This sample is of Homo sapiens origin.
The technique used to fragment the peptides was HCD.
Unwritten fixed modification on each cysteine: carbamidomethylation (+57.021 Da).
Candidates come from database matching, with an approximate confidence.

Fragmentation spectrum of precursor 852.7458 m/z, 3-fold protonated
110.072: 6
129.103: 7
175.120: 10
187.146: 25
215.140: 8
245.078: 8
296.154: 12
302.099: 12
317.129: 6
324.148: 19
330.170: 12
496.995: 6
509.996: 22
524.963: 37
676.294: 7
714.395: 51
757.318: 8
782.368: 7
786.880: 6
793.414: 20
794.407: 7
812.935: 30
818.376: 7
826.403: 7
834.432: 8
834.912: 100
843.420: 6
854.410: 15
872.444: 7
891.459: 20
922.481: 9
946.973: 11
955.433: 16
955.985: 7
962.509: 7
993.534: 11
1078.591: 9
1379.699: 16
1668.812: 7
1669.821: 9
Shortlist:
- TLDEGMQIPSTQFDAAHPTNVQR 0.90
Calculated mass: 2555.2075 Da | Precursor mass error: +3.2 ppm | Intensity explained: 56% | Bonds covered: 8 of 22 | Protein match: Catenin beta-1 (CTNNB1, P35222) | Location: 102-124 | Residues the ladder does not order: T1-L2, E4-Q7, P9-D14, A16-H17, P18-Q22
Annotation:
110.072: imm. H
175.120: y1
187.146: a2
215.140: b2
245.078: int(DE)
302.099: int(DEG)
317.129: int(GMQ)
330.170: b3
676.294: int(PSTQFD)
714.395: y6
757.318: b7-H2O
826.403: y15-NH3^2+
834.432: y7-NH3
834.912: y15^2+
891.459: y16^2+
922.481: y8
946.973: y17-NH3^2+
993.534: y9
1668.812: y15
1669.821: y15 13C